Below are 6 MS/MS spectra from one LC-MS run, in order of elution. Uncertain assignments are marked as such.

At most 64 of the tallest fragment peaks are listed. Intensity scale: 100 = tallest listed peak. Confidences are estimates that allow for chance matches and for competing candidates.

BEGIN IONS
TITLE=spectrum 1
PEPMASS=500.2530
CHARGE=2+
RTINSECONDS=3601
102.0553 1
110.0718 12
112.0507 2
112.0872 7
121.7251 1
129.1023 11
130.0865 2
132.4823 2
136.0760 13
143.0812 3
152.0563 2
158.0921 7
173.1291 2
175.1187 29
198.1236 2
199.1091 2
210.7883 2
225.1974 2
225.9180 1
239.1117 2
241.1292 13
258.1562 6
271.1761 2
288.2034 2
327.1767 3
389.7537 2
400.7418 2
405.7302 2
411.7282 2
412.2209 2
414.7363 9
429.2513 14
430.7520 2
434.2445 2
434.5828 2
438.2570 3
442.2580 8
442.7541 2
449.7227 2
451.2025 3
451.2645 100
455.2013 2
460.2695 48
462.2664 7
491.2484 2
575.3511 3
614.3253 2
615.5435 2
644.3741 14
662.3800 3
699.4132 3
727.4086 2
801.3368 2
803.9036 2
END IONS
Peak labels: 175.1187 -> y1, 288.2034 -> y2, 462.2664 -> y4, 575.3511 -> y5, 258.1562 -> b2, 158.0921 -> y1-NH3, 271.1761 -> y2-NH3, 644.3741 -> y6-H3PO4, 400.7418 -> y7-H3PO4(2+), 241.1292 -> b2-NH3, 327.1767 -> b3-H3PO4, 614.3253 -> b6-H3PO4, 727.4086 -> b7-H3PO4, 451.2645 -> prec-H3PO4(2+), 491.2484 -> prec-H2O(2+), 112.0872 -> R-NH3 immonium
Assignment: TRS[+79.9663]LSSLR
Probability: 0.98
PTMs: phosphorylation on S3; Molecular formula: C37H71N14O16P; Stretches of unproven order: T1-R2

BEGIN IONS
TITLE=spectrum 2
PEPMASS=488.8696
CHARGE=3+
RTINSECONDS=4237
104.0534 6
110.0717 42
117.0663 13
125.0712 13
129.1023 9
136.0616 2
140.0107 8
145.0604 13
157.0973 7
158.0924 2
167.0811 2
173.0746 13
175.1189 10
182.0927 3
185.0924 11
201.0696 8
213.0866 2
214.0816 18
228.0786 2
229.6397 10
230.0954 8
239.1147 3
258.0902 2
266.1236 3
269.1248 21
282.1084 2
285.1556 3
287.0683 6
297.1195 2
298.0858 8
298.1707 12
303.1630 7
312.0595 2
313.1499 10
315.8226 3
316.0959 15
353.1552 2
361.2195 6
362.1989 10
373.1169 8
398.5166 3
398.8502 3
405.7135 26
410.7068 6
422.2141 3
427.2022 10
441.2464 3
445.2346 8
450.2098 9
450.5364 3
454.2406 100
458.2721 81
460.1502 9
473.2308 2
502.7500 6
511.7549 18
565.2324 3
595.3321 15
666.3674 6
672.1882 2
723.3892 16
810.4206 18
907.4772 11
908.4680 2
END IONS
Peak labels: 175.1189 -> y1, 361.2195 -> y3, 458.2721 -> y4, 229.6397 -> y4(2+), 595.3321 -> y5, 298.1707 -> y5(2+), 666.3674 -> y6, 723.3892 -> y7, 362.1989 -> y7(2+), 810.4206 -> y8, 405.7135 -> y8(2+), 907.4772 -> y9, 454.2406 -> y9(2+), 511.7549 -> y10(2+), 145.0604 -> b2, 312.0595 -> b3, 158.0924 -> y1-NH3, 441.2464 -> y4-NH3, 445.2346 -> y9-H2O(2+), 502.7500 -> y10-H2O(2+), 214.0816 -> b3-H3PO4, 460.1502 -> b5-H3PO4, 117.0663 -> a2, 157.0973 -> internal PS-CO, 167.0811 -> internal PS-H2O, 185.0924 -> internal PS, 213.0866 -> internal DP, 266.1236 -> internal GAH, 313.1499 -> internal PSGA, 353.1552 -> internal SGAH, 450.2098 -> internal PSGAH, 104.0534 -> M immonium, 110.0717 -> H immonium
Assignment: SGS[+79.9663]MDPSGAHPSVR
Probability: 0.85
Next best: S[+79.9663]GSMDPSGAHPSVR (confidence 0.10)
Too few site-determining ions to place the modification firmly.
PTMs: phosphorylation on S3; Molecular formula: C55H90N19O24PS; Stretches of unproven order: S1-G2, S12-V13

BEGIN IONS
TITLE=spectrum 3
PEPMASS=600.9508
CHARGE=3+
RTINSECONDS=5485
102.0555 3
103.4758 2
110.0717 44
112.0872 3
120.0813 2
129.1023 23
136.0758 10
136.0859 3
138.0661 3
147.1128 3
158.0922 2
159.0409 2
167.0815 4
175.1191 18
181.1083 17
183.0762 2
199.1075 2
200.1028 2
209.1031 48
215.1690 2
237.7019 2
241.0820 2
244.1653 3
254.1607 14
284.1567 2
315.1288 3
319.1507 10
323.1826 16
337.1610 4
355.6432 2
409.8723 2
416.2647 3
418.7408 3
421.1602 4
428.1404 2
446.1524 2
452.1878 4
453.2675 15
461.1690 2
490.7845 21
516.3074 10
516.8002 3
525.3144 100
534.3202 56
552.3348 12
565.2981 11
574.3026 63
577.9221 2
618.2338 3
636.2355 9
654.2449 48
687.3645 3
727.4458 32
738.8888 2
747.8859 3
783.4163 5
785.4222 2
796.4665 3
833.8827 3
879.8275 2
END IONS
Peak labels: 175.1191 -> y1, 416.2647 -> y4, 727.4458 -> y7, 574.3026 -> y10(2+), 209.1031 -> b2, 337.1610 -> b3, 452.1878 -> b4, 654.2449 -> b6, 158.0922 -> y1-NH3, 796.4665 -> y8-H3PO4, 525.3144 -> y10-H3PO4(2+), 565.2981 -> y10-H2O(2+), 747.8859 -> y14-H3PO4(2+), 319.1507 -> b3-H2O, 636.2355 -> b6-H2O, 181.1083 -> a2, 199.1075 -> internal PT, 200.1028 -> internal AQ, 254.1607 -> internal PR, 315.1288 -> internal AQD, 421.1602 -> internal PRS[+79.9663], 446.1524 -> internal QDSD, 110.0717 -> H immonium, 112.0872 -> R-NH3 immonium
Assignment: HAQDSDPRS[+79.9663]PTLGIAR
Probability: 0.98
PTMs: phosphorylation on S9; Molecular formula: C71H118N25O28P; Stretches of unproven order: H1-A2, S5-D6, P7-S9, P10-L12, G13-A15

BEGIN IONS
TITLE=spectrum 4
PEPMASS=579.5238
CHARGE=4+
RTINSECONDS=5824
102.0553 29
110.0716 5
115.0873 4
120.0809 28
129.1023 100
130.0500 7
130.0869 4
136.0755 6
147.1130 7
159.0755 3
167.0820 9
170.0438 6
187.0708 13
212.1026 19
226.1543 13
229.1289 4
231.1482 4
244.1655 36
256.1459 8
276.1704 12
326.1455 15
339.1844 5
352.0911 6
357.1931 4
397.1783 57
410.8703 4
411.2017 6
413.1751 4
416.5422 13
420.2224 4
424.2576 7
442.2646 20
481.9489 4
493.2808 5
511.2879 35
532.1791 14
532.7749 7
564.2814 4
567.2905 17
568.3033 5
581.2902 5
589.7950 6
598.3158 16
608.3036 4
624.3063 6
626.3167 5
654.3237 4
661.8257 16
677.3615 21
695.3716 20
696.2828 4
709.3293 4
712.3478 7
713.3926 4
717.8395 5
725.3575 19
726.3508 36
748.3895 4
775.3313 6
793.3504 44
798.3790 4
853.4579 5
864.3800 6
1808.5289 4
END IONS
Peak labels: 147.1130 -> y1, 244.1655 -> y2, 442.2646 -> y4, 696.2828 -> y6, 793.3504 -> y7, 397.1783 -> y7(2+), 864.3800 -> y8, 276.1704 -> b2, 420.2224 -> b4, 567.2905 -> b5, 654.3237 -> b6, 725.3575 -> b7, 853.4579 -> b8, 532.7749 -> b10(2+), 589.7950 -> b11(2+), 661.8257 -> b13(2+), 726.3508 -> b14(2+), 129.1023 -> y1-H2O, 130.0869 -> y1-NH3, 226.1543 -> y2-H2O, 424.2576 -> y4-H2O, 511.2879 -> y5-H3PO4, 256.1459 -> y5-H3PO4(2+), 598.3158 -> y6-H3PO4, 695.3716 -> y7-H3PO4, 775.3313 -> y7-H2O, 581.2902 -> b11-NH3(2+), 624.3063 -> b12-H2O(2+), 717.8395 -> b14-NH3(2+), 159.0755 -> internal SA, 187.0708 -> internal GE, 212.1026 -> internal PN, 326.1455 -> internal PNN, 352.0911 -> internal PSS[+79.9663], 413.1751 -> internal PNNS, 102.0553 -> E immonium, 120.0809 -> F immonium
Assignment: KFSGFSAKPNNSGEAPSS[+79.9663]PTPK
Probability: 0.98
PTMs: phosphorylation on S18; Molecular formula: C98H152N27O36P; Stretches of unproven order: K1-F2, S3-G4, P9-N10, S12-G13, S17-S18, P19-T20

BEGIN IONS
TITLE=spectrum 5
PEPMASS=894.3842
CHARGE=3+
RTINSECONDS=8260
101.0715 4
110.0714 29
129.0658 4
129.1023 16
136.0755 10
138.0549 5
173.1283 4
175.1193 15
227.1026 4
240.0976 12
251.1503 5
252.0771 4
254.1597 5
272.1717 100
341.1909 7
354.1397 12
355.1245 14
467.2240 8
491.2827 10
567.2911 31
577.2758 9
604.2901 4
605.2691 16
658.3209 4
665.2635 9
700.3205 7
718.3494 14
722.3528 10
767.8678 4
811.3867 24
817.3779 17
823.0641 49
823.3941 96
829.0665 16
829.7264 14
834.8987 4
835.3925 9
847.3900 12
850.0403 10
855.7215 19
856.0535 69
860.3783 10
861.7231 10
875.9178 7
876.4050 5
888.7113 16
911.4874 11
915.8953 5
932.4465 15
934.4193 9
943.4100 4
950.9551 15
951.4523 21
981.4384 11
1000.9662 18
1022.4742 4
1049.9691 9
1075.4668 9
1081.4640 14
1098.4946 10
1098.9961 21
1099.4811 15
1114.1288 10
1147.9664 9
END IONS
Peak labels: 175.1193 -> y1, 272.1717 -> y2, 665.2635 -> y5, 951.4523 -> b8, 254.1597 -> y2-H2O, 341.1909 -> y3-H3PO4, 567.2911 -> y5-H3PO4, 860.3783 -> y14-H3PO4(2+), 981.4384 -> y16-H3PO4(2+), 1049.9691 -> y17-H3PO4(2+), 240.0976 -> b2-NH3, 354.1397 -> b3-H2O, 355.1245 -> b3-NH3, 467.2240 -> b4-H2O, 604.2901 -> b5-H2O, 605.2691 -> b5-NH3, 718.3494 -> b6-NH3, 847.3900 -> b7-NH3, 934.4193 -> b8-NH3, 658.3209 -> b11-NH3(2+), 722.3528 -> b12-NH3(2+), 834.8987 -> b14-H2O(2+), 835.3925 -> b14-NH3(2+), 101.0715 -> a1, 861.7231 -> prec-H3PO4(3+), 888.7113 -> prec-NH3(3+), 227.1026 -> internal PE, 251.1503 -> internal LH, 110.0714 -> H immonium, 136.0755 -> Y immonium
Assignment: QQDLHLESPQRQPEYS[+79.9663]PES[+79.9663]PR
Probability: 0.75
Next best: QQDLHLESPQRQPEY[+79.9663]SPES[+79.9663]PR (confidence 0.10)
Too few site-determining ions to place the modification firmly.

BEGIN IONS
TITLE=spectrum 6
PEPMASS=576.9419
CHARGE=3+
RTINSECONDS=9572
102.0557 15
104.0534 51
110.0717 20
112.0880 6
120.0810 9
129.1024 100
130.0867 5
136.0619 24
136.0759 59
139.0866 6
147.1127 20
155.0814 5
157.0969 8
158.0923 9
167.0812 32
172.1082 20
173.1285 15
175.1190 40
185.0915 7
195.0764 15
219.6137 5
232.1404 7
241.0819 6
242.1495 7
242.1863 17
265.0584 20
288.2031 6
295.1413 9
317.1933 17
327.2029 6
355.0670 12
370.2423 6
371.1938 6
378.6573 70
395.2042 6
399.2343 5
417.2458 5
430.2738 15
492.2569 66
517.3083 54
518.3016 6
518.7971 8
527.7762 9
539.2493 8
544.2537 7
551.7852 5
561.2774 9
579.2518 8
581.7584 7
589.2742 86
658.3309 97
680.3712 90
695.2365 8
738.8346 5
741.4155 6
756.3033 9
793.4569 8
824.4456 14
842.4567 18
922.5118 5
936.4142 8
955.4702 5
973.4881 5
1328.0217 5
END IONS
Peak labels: 175.1190 -> y1, 232.1404 -> y2, 395.2042 -> y3, 492.2569 -> y4, 756.3033 -> y6, 378.6573 -> y6(2+), 242.1863 -> b2, 370.2423 -> b3, 741.4155 -> b6, 842.4567 -> b7, 158.0923 -> y1-NH3, 561.2774 -> y5-H3PO4, 658.3309 -> y6-H3PO4, 824.4456 -> b7-H2O, 371.1938 -> internal QLE, 102.0557 -> E immonium, 104.0534 -> M immonium, 112.0880 -> R-NH3 immonium, 136.0759 -> Y immonium
Assignment: KLQLEETMPS[+79.9663]PYGR
Probability: 0.99
PTMs: phosphorylation on S10; Molecular formula: C72H118N19O26PS; Stretches of unproven order: K1-L2, L4-E6, P9-S10

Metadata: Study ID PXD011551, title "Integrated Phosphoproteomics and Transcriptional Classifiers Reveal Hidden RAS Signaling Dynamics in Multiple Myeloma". Sample from Homo sapiens. Conditions of this sample: health: multiple myeloma; strain: AMO-1; extract: phosphopeptide enrichment (Fe3+-IMAC). Cleavage enzyme: trypsin. The peptide ions were fragmented by HCD; the mass spectrometer was Q Exactive Plus.